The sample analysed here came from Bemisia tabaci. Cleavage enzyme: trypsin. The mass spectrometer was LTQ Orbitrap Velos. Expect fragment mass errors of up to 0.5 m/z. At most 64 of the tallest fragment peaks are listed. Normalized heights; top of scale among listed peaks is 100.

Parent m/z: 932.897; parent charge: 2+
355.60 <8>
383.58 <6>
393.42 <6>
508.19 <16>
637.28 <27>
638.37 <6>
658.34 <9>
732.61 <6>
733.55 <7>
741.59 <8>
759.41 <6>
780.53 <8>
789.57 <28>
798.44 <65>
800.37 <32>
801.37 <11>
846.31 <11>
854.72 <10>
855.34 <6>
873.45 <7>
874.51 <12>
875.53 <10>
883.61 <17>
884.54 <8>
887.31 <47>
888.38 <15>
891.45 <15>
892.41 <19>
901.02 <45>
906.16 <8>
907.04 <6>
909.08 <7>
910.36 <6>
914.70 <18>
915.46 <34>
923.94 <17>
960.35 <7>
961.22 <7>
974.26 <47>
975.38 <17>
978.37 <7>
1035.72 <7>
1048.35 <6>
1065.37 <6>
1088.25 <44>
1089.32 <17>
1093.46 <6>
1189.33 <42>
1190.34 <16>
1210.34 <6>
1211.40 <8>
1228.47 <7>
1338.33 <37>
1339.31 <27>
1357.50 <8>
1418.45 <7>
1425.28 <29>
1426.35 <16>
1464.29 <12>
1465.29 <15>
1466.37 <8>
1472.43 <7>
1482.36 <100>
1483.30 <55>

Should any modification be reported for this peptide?
Yes. To report: methylthio (MMTS) blocking on C7 and oxidation on M15.

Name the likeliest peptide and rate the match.
VGLIGSC(mmts)TNSSYEDM(ox)AR (near certain)

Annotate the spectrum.
y4 (508.19), y5 (637.28), y5 isotope (638.37), b7-H2O (658.34), y13-H2O(2+) (732.61), y13(2+) (741.59), b8-H2O (759.41), y14(2+) (798.44), y6 (800.37), y6 isotope (801.37), y15(2+) (854.72), b9-H2O (873.45), y16(2+) (883.61), y7 (887.31), y7 isotope (888.38), b9 (891.45), prec-H2O(2+) (923.94), b10-H2O (960.35), y8 (974.26), y8 isotope (975.38), b10 (978.37), b11-NH3 (1048.35), b11 (1065.37), y9 (1088.25), y9 isotope (1089.32), y10 (1189.33), y10 isotope (1190.34), b12-H2O (1210.34), b12-NH3 (1211.40), b12 (1228.47), y11 (1338.33), y11 isotope (1339.31), b13 (1357.50), y12 (1425.28), y12 isotope (1426.35), y13-NH3 (1465.29), y13-NH3 isotope (1466.37), b14 (1472.43), y13 (1482.36), y13 isotope (1483.30)

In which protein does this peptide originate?
Aconitate hydratase, mitochondrial (BEMITA_LOCUS12753, A0A9P0AK03), residues 385 to 401 (shared; other genes: 1).

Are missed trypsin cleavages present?
No site was missed.